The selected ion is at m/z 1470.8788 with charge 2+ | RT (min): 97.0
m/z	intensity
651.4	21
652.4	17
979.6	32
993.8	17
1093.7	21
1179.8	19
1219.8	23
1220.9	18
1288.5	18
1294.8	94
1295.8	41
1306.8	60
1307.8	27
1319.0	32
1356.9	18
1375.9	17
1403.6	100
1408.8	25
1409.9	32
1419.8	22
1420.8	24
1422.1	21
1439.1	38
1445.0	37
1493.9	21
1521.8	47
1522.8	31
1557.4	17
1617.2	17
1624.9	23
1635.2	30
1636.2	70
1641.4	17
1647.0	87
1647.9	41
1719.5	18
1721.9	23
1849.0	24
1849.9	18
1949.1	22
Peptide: [TMTpro]-K[TMTpro]LELSDNIISGGLEVLAEK[TMTpro]
Confidence: high
Other candidates: none
Modified residues: a TMTpro tag on the N-terminus, a TMTpro tag on K1 and a TMTpro tag on K19 | Precursor mass error: +2.2 ppm | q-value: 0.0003 | Organism: Homo sapiens | Neutral mass: 2939.743 Da | Order not fixed by the main ion series: K1-E3, G11-L13, E14-L16, A17-K19
Matched peaks:
- 651.4: y3
- 1219.8: y9
- 1306.8: y10
- 1419.8: y11
- 1647.0: y13
- 1849.0: y15
- 979.6: b3
- 1179.8: b5
- 1294.8: b6
- 1408.8: b7
- 1521.8: b8
- 1721.9: b10
- 1949.1: b13
- 1093.7: y18-18^2
- 1493.9: a8
- 1220.9: y9 iso1
- 1295.8: b6 iso1
- 1307.8: y10 iso1
- 1420.8: y11 iso1
- 1522.8: b8 iso1
- 1647.9: y13 iso1
- 1849.9: y15 iso1

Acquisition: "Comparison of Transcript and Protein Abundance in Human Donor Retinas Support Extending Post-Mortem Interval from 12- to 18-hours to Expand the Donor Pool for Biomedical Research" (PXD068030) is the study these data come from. Species of origin: Homo sapiens. Sample conditions: material: retina (macular punch inferior to fovea); mixed in multiplex: post-mortem interval 12 h and 18 h, 7 donors; fraction: high pH fraction 32% acetonitrile. The proteins underwent trypsin digestion. MS instrument: Orbitrap Eclipse | fragmentation: CID. Fragment tolerance: 0.5 m/z.